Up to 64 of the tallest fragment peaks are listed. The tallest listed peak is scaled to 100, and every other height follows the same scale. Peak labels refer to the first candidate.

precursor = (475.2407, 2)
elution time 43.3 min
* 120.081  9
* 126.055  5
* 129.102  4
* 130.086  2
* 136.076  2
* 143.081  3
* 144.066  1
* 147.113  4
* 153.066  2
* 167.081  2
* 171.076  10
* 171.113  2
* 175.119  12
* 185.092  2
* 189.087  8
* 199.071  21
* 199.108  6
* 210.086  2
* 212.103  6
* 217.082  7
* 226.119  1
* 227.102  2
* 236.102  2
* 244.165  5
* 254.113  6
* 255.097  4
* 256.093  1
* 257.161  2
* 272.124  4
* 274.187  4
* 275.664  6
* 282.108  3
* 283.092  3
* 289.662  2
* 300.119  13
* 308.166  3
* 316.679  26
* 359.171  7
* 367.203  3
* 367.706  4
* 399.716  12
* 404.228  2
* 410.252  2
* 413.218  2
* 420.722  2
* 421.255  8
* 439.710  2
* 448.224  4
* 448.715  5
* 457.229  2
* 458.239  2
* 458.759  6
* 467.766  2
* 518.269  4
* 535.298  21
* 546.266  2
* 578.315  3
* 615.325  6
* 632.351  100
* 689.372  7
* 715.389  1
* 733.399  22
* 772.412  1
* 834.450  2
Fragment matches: 120.081 is Imm-F; 171.113 is internal TP-CO; 175.119 is y1; 189.087 is a2; 199.071 is b2-H2O; 199.108 is internal TP; 212.103 is internal PN; 217.082 is b2; 257.161 is y2-NH3; 274.187 is y2; 300.119 is b3-H2O; 308.166 is y5-NH3²⁺; 316.679 is y5²⁺; 359.171 is internal PNF; 367.203 is y6²⁺; 404.228 is y3-NH3; 421.255 is y3; 458.239 is internal PNFV; 518.269 is y4-NH3; 535.298 is y4; 615.325 is y5-NH3; 632.351 is y5; 715.389 is y6-H2O; 733.399 is y6; 834.450 is y7
Putative IDs:
1. N[+0.9840]TTPNFVR | very strong
Modifications: deamidation on N1 | Chemical formula: C41H64N12O14 | Error: +0.4 ppm | Protein: Myosin-11 (MYH11, P35749) | Location: 670-677 | Taxon: Homo sapiens | Residues whose order the peaks leave open: none

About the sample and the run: The sample was sourced from Homo sapiens. Recorded for this sample: clinical group: histologically normal; time: adult; material: rectum; extract: SDS-PAGE gel protein fractionation; method: gel fractionation, LTQ Orbitrap Elite; fraction: 08. The sample was digested using trypsin. Fragmentation was carried out by HCD.